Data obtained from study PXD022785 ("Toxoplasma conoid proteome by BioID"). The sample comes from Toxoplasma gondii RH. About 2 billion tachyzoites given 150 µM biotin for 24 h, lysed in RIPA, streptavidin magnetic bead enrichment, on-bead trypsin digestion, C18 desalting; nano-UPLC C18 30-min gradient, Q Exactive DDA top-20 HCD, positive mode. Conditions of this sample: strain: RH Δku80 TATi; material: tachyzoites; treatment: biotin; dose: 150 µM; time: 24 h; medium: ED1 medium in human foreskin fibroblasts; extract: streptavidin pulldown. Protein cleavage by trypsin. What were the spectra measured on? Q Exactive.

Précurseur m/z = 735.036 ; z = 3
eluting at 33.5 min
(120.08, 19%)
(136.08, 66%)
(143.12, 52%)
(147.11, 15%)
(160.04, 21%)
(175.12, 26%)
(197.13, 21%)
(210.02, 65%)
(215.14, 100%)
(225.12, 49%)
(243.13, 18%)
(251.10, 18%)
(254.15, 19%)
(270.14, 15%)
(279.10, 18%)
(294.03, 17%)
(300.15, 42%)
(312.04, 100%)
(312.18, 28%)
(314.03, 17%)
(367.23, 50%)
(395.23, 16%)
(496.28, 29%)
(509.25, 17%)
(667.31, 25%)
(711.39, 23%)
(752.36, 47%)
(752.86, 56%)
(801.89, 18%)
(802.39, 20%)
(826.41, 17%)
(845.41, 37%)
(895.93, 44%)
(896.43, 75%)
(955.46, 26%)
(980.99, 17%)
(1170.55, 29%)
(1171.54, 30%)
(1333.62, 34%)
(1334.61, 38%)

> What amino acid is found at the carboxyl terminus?
R = arginine.

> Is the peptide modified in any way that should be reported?
None.

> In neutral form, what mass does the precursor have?
2202.086 Da, from (m/z − 1.00728) × 3.

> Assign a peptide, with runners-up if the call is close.
- ELGITSVGIYSQEDSQALHR	0.99

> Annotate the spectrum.
y1 at 175.12; y2 at 312.18; y6 at 711.39; y7 at 826.41; y8 at 955.46; y10 at 1170.55; y11 at 1333.62; y11^2 at 667.31; y13^2 at 752.36; y14^2 at 801.89; y15^2 at 845.41; y16^2 at 895.93; y18^2 at 980.99; b2 at 243.13; b3 at 300.15; b2-H2O at 225.12; b4-H2O at 395.23; b5-H2O at 496.28; a2 at 215.14; int. YS at 251.10; Imm-Y at 136.08; y13^2 M+1 at 752.86; y14^2 M+1 at 802.39; y16^2 M+1 at 896.43; y10 M+1 at 1171.54; y11 M+1 at 1334.61

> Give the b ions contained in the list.
b2 and b3.

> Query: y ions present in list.
y1, y2, y6, y7, y8, y10, y11, y13, y14, y15, y16 and y18.

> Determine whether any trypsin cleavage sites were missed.
No site was missed.

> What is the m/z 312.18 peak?
The ion observed at m/z 312.18 is y2. It represents the last 2 residues (HR), charge 1+.